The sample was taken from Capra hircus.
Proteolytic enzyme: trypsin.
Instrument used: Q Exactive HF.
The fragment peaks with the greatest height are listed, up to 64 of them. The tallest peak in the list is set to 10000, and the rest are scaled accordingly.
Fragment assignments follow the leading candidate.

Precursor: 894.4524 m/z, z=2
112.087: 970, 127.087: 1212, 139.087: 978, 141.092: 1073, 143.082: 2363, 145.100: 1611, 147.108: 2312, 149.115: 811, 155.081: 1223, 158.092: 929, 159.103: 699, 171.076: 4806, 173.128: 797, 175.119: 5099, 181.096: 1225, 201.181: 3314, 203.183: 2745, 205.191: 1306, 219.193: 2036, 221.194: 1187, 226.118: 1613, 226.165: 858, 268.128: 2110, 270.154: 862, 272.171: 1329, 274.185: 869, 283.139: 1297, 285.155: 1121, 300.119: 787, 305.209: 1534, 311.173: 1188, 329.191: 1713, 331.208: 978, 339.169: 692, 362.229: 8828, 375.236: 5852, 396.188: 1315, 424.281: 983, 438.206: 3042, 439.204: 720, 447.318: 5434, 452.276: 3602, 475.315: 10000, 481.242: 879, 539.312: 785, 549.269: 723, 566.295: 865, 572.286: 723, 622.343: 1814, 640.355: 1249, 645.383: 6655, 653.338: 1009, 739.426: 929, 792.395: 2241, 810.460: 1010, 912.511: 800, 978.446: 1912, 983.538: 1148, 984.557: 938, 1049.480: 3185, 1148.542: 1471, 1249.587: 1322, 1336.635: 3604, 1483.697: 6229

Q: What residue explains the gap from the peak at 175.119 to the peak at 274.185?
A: Gap 99.066: valine (V), residue mass 99.068.

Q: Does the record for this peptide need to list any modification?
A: Yes, it carries an iTRAQ 8-plex tag on the N-terminus.

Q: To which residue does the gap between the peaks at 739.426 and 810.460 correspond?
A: Peak-to-peak difference 71.034; matches alanine (A), residue mass 71.037.

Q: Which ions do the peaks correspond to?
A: Imm-R-NH3 at 112.087, y1-NH3 at 158.092, y1 at 175.119, y2 at 274.185, tag ion at 305.209, y3 at 375.236, a1 at 424.281, b1 at 452.276, b2 at 539.312, b3-H2O at 622.343, b3 at 640.355, b4 at 739.426, y8 at 792.395, b5 at 810.460, y10 at 978.446, y11 at 1049.480, y12 at 1148.542, y13 at 1249.587, y14 at 1336.635

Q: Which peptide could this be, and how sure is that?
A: {"(itraq8)-FSTVAGESGSADTVR": "very high"}

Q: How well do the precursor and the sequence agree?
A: Theory gives m/z 894.4575; the error is then -5.7 ppm.

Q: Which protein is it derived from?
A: Catalase (CAT, P00432, Bos taurus), residues 113 to 127 (other genes whose proteins hold it: 5).

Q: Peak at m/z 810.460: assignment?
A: m/z 810.460 = b5; the first 5 residues (FSTVA), charge 1+.

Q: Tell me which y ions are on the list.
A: y1, y2, y3, y8, y10, y11, y12, y13 and y14.